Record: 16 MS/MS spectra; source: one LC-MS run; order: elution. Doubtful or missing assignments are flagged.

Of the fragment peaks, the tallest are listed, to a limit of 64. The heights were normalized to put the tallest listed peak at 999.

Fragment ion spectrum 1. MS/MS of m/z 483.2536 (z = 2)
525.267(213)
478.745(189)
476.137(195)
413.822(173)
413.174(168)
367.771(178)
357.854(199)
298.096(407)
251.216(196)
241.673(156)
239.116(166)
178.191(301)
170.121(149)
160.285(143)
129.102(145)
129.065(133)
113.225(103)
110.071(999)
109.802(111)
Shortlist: unassigned

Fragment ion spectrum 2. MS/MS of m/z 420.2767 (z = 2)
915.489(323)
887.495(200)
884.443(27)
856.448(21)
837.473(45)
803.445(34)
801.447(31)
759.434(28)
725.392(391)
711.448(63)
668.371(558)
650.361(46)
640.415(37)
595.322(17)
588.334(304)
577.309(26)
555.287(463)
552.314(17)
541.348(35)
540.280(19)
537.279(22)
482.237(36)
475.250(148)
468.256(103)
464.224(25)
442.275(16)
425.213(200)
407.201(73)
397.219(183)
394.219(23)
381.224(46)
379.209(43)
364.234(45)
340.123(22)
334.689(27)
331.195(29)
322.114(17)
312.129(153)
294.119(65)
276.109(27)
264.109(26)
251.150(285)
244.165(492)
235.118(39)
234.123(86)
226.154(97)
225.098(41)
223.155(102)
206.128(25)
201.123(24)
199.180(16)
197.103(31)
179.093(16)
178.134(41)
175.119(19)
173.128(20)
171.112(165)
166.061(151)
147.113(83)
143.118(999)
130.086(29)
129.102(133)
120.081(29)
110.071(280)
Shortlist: unassigned

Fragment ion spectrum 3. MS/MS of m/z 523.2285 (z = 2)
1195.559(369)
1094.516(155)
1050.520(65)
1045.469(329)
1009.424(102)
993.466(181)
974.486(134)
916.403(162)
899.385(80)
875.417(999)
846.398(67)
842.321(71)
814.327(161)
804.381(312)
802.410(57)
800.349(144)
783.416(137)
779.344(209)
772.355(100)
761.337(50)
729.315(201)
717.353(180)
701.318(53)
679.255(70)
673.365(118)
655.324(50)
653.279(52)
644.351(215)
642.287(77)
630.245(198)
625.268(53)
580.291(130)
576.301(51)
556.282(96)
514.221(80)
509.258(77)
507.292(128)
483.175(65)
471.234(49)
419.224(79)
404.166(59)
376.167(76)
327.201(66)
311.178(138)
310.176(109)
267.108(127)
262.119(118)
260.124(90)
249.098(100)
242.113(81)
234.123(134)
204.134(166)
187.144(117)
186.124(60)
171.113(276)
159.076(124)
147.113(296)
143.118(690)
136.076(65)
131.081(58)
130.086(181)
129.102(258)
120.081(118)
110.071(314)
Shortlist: not identified

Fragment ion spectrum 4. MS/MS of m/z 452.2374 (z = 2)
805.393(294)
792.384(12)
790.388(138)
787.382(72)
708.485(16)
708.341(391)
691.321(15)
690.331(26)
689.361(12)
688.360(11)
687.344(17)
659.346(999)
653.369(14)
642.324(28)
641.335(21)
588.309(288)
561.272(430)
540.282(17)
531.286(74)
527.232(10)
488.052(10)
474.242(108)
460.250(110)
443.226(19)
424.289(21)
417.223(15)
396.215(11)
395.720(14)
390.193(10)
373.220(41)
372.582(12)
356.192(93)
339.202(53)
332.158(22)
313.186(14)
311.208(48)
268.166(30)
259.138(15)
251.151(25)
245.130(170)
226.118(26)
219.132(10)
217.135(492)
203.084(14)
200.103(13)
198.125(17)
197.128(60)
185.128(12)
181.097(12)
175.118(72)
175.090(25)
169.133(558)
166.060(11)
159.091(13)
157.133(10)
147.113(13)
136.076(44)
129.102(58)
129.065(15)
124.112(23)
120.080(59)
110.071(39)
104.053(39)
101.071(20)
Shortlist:
  LMAGASPTR (98%)
Peak assignments: 175.118 y(1), 373.220 y(3), 460.250 y(4), 531.286 y(5), 588.309 y(6), 659.346 y(7), 790.388 y(8), 245.130 b(2), 259.138 y(2)-NH3, 356.192 y(3)-NH3, 641.335 y(7)-H2O, 642.324 y(7)-NH3, 217.135 a(2), 101.071 int(AG-CO), 129.065 int(AG), 175.090 int(MA-CO), 200.103 int(AGA), 203.084 int(MA), 104.053 imm(M)

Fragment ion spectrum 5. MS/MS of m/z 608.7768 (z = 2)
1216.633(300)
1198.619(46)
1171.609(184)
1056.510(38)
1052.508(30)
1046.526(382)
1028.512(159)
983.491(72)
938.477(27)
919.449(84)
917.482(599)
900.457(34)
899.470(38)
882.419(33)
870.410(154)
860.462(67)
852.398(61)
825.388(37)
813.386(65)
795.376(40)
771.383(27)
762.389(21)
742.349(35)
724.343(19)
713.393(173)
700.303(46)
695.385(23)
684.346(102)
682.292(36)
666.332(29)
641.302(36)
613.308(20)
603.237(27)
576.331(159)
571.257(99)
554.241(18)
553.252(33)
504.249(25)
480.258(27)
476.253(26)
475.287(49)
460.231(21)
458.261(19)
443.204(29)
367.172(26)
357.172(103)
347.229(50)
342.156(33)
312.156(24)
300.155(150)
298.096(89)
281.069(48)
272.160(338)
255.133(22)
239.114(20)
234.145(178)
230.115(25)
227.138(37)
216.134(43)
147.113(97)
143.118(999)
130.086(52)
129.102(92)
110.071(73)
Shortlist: none found

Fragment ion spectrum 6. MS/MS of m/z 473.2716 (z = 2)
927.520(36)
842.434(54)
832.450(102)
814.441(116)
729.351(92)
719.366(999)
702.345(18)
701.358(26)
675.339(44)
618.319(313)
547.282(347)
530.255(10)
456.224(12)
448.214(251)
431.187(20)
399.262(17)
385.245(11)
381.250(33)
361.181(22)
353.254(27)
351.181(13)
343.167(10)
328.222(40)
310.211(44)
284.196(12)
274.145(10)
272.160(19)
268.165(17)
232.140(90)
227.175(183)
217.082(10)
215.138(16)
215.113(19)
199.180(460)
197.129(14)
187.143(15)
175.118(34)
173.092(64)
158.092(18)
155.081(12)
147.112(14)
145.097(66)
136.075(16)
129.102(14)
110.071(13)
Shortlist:
  LLTAERDK (90%)
Peak assignments: 147.112 y(1), 547.282 y(4), 274.145 y(4)^2+, 618.319 y(5), 719.366 y(6), 832.450 y(7), 227.175 b(2), 328.222 b(3), 399.262 b(4), 129.102 y(1)-H2O, 530.255 y(4)-NH3, 701.358 y(6)-H2O, 702.345 y(6)-NH3, 351.181 y(6)-H2O^2+, 814.441 y(7)-H2O, 310.211 b(3)-H2O, 381.250 b(4)-H2O, 199.180 a(2), 145.097 int(TA-CO), 155.081 int(TA-H2O), 173.092 int(TA), 187.143 int(LT-CO), 197.129 int(LT-H2O), 215.138 int(LT)

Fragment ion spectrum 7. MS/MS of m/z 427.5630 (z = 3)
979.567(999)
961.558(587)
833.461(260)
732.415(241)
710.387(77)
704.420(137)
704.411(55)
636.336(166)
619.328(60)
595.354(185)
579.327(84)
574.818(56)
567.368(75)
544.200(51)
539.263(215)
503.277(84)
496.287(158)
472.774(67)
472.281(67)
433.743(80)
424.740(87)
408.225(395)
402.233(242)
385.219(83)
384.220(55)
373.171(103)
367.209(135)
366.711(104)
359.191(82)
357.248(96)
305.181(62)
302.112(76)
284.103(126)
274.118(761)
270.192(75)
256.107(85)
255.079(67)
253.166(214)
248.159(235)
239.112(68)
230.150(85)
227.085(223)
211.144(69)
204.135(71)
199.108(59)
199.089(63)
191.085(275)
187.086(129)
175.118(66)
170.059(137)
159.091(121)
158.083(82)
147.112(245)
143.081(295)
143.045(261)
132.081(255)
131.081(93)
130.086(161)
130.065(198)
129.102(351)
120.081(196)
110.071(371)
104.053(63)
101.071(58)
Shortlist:
  DWLRPEVHTK (90%)
Peak assignments: 147.112 y(1), 248.159 y(2), 385.219 y(3), 710.387 y(6), 433.743 y(7)^2+, 979.567 y(8), 302.112 b(2), 129.102 y(1)-H2O, 130.086 y(1)-NH3, 230.150 y(2)-H2O, 367.209 y(3)-H2O, 424.740 y(7)-H2O^2+, 961.558 y(8)-H2O, 574.818 y(9)-NH3^2+, 284.103 b(2)-H2O, 274.118 a(2), 496.287 int(LRPE), 110.071 imm(H), 159.091 imm(W)

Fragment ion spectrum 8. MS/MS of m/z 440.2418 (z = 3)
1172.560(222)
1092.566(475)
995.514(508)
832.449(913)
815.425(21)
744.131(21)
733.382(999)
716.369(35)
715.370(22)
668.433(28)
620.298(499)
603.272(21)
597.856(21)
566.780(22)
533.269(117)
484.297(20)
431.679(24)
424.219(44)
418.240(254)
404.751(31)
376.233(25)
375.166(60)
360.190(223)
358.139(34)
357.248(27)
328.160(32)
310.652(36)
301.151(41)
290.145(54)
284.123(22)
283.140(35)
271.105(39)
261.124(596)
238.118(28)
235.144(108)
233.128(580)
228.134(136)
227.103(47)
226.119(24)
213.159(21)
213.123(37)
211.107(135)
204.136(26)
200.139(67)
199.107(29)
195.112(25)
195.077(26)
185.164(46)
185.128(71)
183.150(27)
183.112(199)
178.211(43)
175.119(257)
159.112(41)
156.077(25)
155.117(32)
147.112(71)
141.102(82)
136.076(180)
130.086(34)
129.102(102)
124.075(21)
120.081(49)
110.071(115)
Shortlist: no reliable match
Part of the spectrum fits: INPYVLSDKDR, charge 3, m/z 440.57; its peaks: 175.119 y(1), 228.134 b(2), 290.145 y(2), 418.240 y(3), 533.269 y(4), 620.298 y(5), 733.382 y(6), 832.449 y(7), 995.514 y(8), 1092.566 y(9)

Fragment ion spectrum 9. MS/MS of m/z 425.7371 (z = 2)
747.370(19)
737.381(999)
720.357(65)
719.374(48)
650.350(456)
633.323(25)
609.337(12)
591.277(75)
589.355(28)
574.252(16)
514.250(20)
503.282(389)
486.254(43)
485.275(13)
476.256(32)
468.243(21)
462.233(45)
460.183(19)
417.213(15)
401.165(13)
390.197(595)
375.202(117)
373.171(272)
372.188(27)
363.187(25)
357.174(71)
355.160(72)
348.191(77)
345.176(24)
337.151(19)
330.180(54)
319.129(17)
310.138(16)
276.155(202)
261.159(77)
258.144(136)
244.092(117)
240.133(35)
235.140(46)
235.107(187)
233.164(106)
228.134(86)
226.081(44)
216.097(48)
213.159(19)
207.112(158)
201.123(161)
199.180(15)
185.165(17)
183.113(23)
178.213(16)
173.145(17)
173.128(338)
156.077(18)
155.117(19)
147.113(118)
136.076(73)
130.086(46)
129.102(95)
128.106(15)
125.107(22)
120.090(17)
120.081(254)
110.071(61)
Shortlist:
  ISFENLK (50%)
  LSFQDLK (25%)
Peak assignments (first sequence): 147.113 y(1), 503.282 y(4), 650.350 y(5), 737.381 y(6), 201.123 b(2), 348.191 b(3), 591.277 b(5), 129.102 y(1)-H2O, 130.086 y(1)-NH3, 485.275 y(4)-H2O, 486.254 y(4)-NH3, 633.323 y(5)-NH3, 719.374 y(6)-H2O, 720.357 y(6)-NH3, 183.113 b(2)-H2O, 330.180 b(3)-H2O, 574.252 b(5)-NH3, 173.128 a(2), 207.112 int(SF-CO), 216.097 int(EN-CO), 226.081 int(EN-H2O), 228.134 int(NL), 235.107 int(SF), 244.092 int(EN), 357.174 int(ENL), 120.081 imm(F)

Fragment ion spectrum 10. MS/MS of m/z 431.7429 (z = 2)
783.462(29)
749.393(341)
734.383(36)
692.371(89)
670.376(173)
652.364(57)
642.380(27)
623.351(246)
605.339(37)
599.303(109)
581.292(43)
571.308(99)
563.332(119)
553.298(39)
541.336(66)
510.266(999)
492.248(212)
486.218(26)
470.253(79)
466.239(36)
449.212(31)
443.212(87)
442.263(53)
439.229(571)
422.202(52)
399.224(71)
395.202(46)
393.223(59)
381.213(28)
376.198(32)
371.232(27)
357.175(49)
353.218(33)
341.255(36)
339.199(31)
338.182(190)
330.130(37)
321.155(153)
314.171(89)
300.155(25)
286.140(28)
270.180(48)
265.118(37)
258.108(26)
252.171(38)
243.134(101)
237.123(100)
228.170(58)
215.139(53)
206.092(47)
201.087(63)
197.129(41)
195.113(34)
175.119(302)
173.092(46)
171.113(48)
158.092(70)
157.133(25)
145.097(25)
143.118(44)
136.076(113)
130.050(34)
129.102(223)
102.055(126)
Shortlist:
  VALDAFAR (30%)
Peak assignments: 175.119 y(1), 393.223 y(3), 692.371 y(6), 171.113 b(2), 399.224 b(4), 158.092 y(1)-NH3, 376.198 y(3)-NH3, 381.213 b(4)-H2O, 143.118 a(2)

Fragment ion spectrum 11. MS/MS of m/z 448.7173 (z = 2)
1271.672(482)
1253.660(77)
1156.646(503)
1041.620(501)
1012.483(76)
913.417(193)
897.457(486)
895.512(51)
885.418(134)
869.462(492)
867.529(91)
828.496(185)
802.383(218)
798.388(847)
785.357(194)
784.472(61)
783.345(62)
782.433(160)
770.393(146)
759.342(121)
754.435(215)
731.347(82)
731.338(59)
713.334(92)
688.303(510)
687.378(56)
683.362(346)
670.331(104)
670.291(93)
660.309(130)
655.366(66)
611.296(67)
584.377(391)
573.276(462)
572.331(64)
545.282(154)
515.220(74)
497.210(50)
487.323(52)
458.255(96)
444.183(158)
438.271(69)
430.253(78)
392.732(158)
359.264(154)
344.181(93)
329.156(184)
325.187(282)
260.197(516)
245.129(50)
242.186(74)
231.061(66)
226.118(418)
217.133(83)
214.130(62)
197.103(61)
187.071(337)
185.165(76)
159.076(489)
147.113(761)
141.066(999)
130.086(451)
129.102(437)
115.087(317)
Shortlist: unidentified

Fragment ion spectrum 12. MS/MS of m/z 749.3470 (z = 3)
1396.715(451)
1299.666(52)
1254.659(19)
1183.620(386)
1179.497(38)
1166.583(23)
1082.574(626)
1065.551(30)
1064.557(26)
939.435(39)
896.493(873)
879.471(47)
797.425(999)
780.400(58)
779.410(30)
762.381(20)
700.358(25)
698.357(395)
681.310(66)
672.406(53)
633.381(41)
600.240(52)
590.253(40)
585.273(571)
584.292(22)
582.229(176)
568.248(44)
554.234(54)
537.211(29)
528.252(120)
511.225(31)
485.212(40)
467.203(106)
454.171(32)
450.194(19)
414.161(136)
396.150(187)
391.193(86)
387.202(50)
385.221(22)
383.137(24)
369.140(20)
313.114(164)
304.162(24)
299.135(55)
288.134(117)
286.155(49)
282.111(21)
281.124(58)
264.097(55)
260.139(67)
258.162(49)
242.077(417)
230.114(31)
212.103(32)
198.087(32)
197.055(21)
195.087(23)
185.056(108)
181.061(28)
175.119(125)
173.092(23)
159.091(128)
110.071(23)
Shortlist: no confident match

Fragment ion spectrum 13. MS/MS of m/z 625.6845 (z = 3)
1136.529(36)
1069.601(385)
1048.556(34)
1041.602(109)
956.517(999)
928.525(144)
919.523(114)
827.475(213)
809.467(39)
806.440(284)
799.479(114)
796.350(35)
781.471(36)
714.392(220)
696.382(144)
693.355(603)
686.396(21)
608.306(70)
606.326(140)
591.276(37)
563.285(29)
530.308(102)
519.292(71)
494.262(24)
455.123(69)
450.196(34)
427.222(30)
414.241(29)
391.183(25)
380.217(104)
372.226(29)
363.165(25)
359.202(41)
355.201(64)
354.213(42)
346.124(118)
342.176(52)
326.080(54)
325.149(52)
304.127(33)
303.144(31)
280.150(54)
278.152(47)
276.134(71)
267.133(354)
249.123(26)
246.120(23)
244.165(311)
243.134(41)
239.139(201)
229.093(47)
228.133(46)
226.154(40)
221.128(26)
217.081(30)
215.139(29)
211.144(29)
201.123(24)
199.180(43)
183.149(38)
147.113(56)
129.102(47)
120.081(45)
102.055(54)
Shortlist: unassigned

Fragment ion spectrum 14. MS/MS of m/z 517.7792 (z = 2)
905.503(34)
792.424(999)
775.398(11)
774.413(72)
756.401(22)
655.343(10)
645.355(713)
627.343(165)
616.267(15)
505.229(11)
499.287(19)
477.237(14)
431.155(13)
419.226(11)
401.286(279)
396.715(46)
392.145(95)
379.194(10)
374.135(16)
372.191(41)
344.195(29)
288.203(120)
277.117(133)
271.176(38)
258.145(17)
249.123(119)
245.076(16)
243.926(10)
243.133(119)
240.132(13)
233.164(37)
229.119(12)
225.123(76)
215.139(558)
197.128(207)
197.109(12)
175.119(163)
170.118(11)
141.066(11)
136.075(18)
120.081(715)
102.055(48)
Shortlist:
  ELFEDLLR (90%)
Peak assignments: 175.119 y(1), 288.203 y(2), 401.286 y(3), 645.355 y(5), 792.424 y(6), 396.715 y(6)^2+, 905.503 y(7), 243.133 b(2), 271.176 y(2)-NH3, 499.287 y(4)-NH3, 627.343 y(5)-H2O, 774.413 y(6)-H2O, 775.398 y(6)-NH3, 225.123 b(2)-H2O, 372.191 b(3)-H2O, 102.055 a(1), 215.139 a(2), 229.119 int(DL), 245.076 int(ED), 249.123 int(FE-CO), 277.117 int(FE), 374.135 int(FED-H2O), 392.145 int(FED), 505.229 int(LFED), 120.081 imm(F)

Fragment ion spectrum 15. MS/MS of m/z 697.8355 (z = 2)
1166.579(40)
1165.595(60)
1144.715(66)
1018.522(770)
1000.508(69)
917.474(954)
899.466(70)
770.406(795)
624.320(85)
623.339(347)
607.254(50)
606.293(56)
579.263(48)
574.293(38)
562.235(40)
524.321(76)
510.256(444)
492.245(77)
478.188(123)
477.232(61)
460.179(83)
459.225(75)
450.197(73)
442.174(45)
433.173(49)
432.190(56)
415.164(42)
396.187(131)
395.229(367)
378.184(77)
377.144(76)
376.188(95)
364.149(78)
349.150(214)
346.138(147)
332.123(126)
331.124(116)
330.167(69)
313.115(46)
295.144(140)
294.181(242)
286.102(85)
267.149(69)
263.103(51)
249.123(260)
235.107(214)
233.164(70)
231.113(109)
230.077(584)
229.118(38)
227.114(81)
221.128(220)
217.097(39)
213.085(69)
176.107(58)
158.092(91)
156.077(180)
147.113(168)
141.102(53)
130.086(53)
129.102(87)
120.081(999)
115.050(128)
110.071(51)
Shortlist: unidentified

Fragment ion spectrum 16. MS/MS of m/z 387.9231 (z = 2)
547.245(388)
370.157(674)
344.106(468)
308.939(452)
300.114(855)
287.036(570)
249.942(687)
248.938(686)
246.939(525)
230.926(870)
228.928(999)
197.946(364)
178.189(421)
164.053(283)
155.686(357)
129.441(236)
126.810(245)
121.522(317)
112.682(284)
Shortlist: none found

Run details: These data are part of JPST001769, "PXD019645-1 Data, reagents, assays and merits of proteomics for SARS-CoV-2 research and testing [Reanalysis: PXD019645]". Proteins were cut into peptides with trypsin. The spectra were recorded on Orbitrap Fusion Lumos.